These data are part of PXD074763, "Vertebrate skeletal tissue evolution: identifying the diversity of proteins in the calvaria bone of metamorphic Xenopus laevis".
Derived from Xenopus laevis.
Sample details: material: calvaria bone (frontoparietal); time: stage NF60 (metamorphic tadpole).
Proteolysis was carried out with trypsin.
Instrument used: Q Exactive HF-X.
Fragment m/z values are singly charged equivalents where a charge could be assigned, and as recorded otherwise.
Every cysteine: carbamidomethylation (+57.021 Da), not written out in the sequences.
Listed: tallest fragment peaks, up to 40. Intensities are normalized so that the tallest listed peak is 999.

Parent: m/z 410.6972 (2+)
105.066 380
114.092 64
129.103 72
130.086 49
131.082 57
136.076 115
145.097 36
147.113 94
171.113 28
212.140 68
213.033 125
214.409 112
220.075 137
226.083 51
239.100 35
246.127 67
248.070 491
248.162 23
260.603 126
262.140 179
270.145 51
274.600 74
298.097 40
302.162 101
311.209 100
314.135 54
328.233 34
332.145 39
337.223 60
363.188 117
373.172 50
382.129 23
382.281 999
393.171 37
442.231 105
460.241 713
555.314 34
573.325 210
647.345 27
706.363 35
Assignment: SCIPTDK - fairly confident, 95%
Molecular formula: C33H57N9O13S
Theoretical neutral mass: 819.3797 Da
Precursor error: +0.2 ppm
Matched intensity: 43%
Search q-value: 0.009
Source protein: coagulation factor Xa (f10.L, Q6PAG2)
Protein positions: 162-168
Protein's organism: Xenopus laevis
Fragment ions:
105.066 380 ?
114.092 64 ?
129.103 72 y1-H2O
130.086 49 y1-NH3
131.082 57 ?
136.076 115 ?
145.097 36 ?
147.113 94 y1
171.113 28 ?
212.140 68 ?
213.033 125 ?
214.409 112 ?
220.075 137 a2
226.083 51 ?
239.100 35 ?
246.127 67 ?
248.070 491 b2
248.162 23 ?
260.603 126 ?
262.140 179 y2
270.145 51 ?
274.600 74 ?
298.097 40 ?
302.162 101 ?
311.209 100 ?
314.135 54 internal PTD
328.233 34 ?
332.145 39 ?
337.223 60 ?
363.188 117 y3
373.172 50 ?
382.129 23 ?
382.281 999 ?
393.171 37 ?
442.231 105 y4-H2O
460.241 713 y4
555.314 34 y5-H2O
573.325 210 y5
647.345 27 ?
706.363 35 ?